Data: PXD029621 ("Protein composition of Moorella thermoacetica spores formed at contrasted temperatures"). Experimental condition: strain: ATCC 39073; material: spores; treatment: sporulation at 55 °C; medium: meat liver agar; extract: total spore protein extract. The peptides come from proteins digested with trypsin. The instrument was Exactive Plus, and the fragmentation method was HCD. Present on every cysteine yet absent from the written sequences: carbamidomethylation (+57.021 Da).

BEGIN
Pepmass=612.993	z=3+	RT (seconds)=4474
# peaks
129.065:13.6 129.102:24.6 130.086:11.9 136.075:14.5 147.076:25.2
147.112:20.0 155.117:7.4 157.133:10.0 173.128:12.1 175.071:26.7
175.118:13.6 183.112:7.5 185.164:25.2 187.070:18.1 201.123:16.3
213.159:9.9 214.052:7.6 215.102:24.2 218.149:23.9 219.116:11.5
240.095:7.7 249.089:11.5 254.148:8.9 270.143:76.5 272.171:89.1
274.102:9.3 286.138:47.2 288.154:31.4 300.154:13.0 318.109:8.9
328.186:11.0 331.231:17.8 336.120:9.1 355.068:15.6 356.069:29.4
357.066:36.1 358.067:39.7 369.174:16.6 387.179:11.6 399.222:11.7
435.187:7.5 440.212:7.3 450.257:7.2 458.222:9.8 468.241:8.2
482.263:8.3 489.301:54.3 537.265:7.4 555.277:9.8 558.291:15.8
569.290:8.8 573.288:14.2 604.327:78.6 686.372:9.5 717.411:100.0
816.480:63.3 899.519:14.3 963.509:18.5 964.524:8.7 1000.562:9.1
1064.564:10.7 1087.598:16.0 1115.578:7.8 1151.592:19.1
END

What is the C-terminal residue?
Lysine, i.e. K.

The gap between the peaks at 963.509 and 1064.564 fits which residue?
Gap: 101.055 | Match: threonine (T) | Residue mass: 101.048

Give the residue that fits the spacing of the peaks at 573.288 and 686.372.
A residue mass of 113.084, that of leucine or isoleucine (L/I), matches the observed gap of 113.084.

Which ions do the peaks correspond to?
717.411 (y7), 604.327 (y6), 270.143 (b3-18), 816.480 (y8), 489.301 (y5), 286.138 (internal VDA), 288.154 (b3), 175.071 (b2), 147.076 (a2), 185.164 (internal IV-28), 129.102 (y1-18), 215.102 (internal VD), 218.149 (y2), 147.112 (y1), 1151.592 (y11), 963.509 (y9), 187.070 (internal DA), 331.231 (y3), 201.123 (y2-17), 1087.598 (y11-64), 899.519 (y9-64), 573.288 (b6), 300.154 (internal DAL), 130.086 (y1-17), 399.222 (internal IVDA), 249.089 (internal TM(ox)), 328.186 (internal IVD), 1064.564 (y10), 213.159 (internal IV), 555.277 (b6-18), 686.372 (b7), 274.102 (internal DGT), 1000.562 (y10-64), 336.120 (internal STM(ox)), 318.109 (internal STM(ox)-18), 482.263 (y9^2), 435.187 (internal STM(ox)V)

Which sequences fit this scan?
#1 SSIVDALSTM(ox)VIDGTLAK 99%

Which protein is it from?
Glyceraldehyde-3-phosphate dehydrogenase (Moth_0262, Q2RLU2), residues 291 to 308 (not unique: other genes encoding it, 1).